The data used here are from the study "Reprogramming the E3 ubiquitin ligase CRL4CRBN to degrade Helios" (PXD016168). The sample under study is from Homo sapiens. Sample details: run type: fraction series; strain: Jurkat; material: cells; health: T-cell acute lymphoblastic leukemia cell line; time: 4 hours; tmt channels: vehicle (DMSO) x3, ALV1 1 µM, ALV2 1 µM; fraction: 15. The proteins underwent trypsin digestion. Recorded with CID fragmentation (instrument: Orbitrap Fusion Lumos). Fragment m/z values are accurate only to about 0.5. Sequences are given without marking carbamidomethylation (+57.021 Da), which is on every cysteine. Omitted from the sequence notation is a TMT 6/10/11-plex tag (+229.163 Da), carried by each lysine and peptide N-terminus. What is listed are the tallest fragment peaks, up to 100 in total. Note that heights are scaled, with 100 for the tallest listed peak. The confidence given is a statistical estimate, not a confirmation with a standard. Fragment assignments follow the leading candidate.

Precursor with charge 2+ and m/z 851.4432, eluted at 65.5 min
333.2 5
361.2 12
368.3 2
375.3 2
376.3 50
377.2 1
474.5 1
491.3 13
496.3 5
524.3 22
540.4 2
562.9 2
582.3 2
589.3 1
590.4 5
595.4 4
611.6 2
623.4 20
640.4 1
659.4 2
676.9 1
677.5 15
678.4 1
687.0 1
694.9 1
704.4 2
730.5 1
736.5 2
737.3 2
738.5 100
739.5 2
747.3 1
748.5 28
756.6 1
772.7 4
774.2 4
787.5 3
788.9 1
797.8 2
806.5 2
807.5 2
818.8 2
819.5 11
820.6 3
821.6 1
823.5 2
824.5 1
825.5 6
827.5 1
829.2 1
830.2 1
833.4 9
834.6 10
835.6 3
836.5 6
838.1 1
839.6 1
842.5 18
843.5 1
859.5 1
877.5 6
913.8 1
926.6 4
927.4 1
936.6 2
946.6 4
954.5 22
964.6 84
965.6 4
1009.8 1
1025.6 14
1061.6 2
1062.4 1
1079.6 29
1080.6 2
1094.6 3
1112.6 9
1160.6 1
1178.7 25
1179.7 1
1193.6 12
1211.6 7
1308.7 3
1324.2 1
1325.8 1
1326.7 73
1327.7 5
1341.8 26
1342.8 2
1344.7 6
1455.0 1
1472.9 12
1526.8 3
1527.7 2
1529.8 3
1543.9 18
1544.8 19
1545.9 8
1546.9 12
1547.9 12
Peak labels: 376.3 (y1); 491.3 (y2); 590.4 (y3); 677.5 (y4); 748.5 (y5); 877.5 (y6); 964.6 (y7); 1079.6 (y8); 1178.7 (y9); 1341.8 (y10); 361.2 (b1); 524.3 (b2); 623.4 (b3); 738.5 (b4); 825.5 (b5); 954.5 (b6); 1025.6 (b7); 1112.6 (b8); 1211.6 (b9); 1326.7 (b10); 946.6 (y7-18); 1061.6 (y8-18); 807.5 (b5-18); 1094.6 (b8-18); 1193.6 (b9-18); 1308.7 (b10-18); 333.2 (a1); 496.3 (a2); 595.4 (a3); 926.6 (a6); 842.5 (precursor-18(2+)); 377.2 (y1 13C); 678.4 (y4 13C); 739.5 (b4 13C); 965.6 (y7 13C); 1062.4 (y8-18 13C); 1080.6 (y8 13C); 1179.7 (y9 13C); 1327.7 (b10 13C); 1342.8 (y10 13C)
Suggested sequence: MYVDSEASVDK 99%
Mods: only the fixed ones | Molecular formula: C68[13C]8H122N14[15N]2O25S | Precursor mass error: +1.3 ppm | Matched intensity: 76% | Cleavages seen: 10 of 10 | From protein: Delta-1-pyrroline-5-carboxylate synthase (ALDH18A1, P54886) | Residues: 586-596 | Taxon: Homo sapiens | Residues whose order the peaks leave open: none